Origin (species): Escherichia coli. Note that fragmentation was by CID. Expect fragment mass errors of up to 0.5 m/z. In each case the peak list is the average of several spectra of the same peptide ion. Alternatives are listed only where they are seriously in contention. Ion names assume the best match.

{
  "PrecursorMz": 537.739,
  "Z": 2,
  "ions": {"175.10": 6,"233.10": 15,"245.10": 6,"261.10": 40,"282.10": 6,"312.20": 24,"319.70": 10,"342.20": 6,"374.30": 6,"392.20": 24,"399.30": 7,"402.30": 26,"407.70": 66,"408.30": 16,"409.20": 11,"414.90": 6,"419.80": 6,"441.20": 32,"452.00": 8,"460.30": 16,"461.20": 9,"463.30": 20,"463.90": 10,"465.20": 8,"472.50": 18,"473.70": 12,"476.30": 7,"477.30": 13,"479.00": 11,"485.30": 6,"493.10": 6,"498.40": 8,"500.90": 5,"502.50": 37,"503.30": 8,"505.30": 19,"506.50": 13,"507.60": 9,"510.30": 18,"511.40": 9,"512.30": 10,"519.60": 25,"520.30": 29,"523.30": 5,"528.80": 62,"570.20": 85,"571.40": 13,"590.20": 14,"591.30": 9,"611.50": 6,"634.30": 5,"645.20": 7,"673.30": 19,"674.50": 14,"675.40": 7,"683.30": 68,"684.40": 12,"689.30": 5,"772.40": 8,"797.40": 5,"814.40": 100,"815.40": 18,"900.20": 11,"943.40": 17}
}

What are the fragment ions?
- y1 +R, 175.10
- y2 +H, 312.20
- y3 +E, 441.20
- y4 +E, 570.20
- y5 +L, 683.30
- y5++, 342.20
- y6 +M, 814.40
- y6++, 407.70
- y7 +E, 943.40
- y7++, 472.50
- b2 +ME, 261.10
- b3 +M, 392.20
- b4 +L, 505.30
- b5 +E, 634.30
- y6-NH3, 797.40
- a2, 233.10
- p-H2O++, 528.80
- y5 isotope, 684.40
- y6 isotope, 815.40

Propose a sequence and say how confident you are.
MEMLEEHR
Assignment confidence: 0.99
Alternatives: none

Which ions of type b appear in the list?
b2, b3, b4 and b5.

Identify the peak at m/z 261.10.
Peak m/z 261.10 -> b2: the first 2 residues (ME), charge 1+.

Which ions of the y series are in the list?
y1, y2, y3, y4, y5, y6 and y7.